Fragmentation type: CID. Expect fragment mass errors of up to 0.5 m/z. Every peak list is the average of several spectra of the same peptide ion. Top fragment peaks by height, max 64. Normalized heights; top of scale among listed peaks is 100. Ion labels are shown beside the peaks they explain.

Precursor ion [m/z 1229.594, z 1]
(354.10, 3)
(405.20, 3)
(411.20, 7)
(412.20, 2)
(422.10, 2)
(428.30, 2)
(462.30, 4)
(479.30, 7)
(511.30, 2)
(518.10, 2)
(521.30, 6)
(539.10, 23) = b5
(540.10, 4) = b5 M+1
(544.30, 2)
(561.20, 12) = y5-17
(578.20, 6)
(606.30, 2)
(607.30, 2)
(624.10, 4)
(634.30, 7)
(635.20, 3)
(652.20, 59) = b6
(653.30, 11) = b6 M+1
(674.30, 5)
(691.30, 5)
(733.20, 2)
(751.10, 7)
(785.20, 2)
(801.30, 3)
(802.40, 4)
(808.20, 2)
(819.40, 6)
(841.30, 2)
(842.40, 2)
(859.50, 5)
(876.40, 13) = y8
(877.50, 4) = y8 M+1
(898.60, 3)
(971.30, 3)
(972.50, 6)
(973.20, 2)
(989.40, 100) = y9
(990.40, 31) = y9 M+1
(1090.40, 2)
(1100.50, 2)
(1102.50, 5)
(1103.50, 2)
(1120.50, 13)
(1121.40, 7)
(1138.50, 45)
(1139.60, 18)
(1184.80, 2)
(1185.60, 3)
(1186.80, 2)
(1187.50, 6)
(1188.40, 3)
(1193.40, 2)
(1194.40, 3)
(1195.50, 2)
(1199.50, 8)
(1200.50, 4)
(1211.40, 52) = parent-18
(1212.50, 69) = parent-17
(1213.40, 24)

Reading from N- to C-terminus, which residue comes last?
That is arginine (R).

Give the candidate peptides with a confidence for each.
Q[Gln->pyro-Glu]EIGQIVGC[Carbamidomethyl]SR
Confidence: confident, 99%

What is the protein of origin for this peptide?
DNA-binding transcriptional dual regulator CRP (crp, P0ACJ8), residues 171 to 181.

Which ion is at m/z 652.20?
Peak at m/z 652.20, assigned b6: the first 6 residues (QEIGQI), charge 1+.

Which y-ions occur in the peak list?
y8 and y9.

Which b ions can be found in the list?
b5 and b6.